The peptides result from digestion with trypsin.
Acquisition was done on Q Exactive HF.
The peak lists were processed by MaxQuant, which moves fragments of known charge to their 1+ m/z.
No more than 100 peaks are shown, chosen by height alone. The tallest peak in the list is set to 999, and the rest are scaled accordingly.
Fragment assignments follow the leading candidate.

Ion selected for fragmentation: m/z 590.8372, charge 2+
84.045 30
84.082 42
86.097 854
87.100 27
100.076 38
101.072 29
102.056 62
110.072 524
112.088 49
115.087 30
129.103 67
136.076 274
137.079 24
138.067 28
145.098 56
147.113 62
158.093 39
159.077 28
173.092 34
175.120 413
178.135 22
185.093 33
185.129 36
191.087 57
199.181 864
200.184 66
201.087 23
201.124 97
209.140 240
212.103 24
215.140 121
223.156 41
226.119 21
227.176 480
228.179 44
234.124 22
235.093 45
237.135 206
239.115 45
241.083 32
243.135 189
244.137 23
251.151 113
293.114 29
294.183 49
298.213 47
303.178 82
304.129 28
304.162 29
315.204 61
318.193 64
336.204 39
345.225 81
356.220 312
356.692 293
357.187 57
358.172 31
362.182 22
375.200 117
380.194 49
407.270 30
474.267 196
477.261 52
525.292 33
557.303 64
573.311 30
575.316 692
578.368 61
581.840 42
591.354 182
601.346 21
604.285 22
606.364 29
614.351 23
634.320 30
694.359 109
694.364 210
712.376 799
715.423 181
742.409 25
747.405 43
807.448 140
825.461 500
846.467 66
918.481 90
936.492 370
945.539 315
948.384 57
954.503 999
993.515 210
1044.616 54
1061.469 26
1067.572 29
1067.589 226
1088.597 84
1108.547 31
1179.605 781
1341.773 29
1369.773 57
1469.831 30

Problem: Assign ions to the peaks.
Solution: 175.120 [y1 +R] | 304.162 [y2 +E] | 375.200 [y3 +A] | 474.267 [y4 +V] | 575.316 [y5 +T] | 712.376 [y6 +H] | 356.692 [y6²⁺] | 825.461 [y7 +L] | 954.503 [y8 +E] | 1067.589 [y9 +I] | 227.176 [b2 +LI] | 356.220 [b3 +E] | 606.364 [b5 +LH] | 158.093 [y1-NH3] | 357.187 [y3-H2O] | 358.172 [y3-NH3] | 557.303 [y5-H2O] | 694.364 [y6-H2O] | 807.448 [y7-H2O] | 936.492 [y8-H2O] | 525.292 [y9-H2O²⁺] | 199.181 [a2] | 578.368 [a5] | 581.840 [parent-H2O²⁺] | 173.092 [AE-CO internal] | 201.087 [AE internal] | 201.124 [TV internal] | 215.140 [IE-CO internal] | 223.156 [LH-CO internal] | 239.115 [HT internal] | 243.135 [IE internal] | 251.151 [LH internal] | 362.182 [ELH-H2O internal] | 380.194 [ELH internal] | 84.045 [Imm-E-H2O] | 86.097 [Imm-L/I] | 102.056 [Imm-E] | 110.072 [Imm-H] | 112.088 [Imm-R-NH3] | 87.100 [Imm-L/I 13C] | 200.184 [a2 13C] | 228.179 [b2 13C] | 244.137 [IE internal 13C]

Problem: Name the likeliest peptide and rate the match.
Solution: LIELHTVAER - 99%

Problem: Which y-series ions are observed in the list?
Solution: y1, y2, y3, y4, y5, y6, y7, y8 and y9.